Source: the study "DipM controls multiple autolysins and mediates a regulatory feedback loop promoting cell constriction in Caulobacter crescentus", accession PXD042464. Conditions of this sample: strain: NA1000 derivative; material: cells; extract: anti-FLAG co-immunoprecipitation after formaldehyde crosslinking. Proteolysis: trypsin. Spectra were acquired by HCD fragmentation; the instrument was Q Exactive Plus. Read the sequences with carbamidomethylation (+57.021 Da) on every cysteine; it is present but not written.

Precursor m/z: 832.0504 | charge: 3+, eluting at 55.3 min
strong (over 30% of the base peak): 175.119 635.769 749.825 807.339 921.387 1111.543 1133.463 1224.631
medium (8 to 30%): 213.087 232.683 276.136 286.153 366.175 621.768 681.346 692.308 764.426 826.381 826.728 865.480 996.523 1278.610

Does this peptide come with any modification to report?
Nope.

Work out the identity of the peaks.
y1 at 175.12, int PD at 213.09, y2-H2O at 286.15, int DHI at 366.18, b10^2 at 635.77, y11^2 at 681.35, b5 at 692.31, b12^2 at 749.83, y6 at 764.43, b6 at 807.34, precursor-NH3^3 at 826.38, y7 at 865.48, b7 at 921.39, y8 at 996.52, y9 at 1111.54, b9 at 1133.46, y10 at 1224.63

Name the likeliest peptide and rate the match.
1. SRDWFDNPDHIDMTALYLER, 0.99

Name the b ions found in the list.
b5, b6, b7, b9, b10 and b12.

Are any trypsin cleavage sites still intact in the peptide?
1, on the C-terminal side of R2.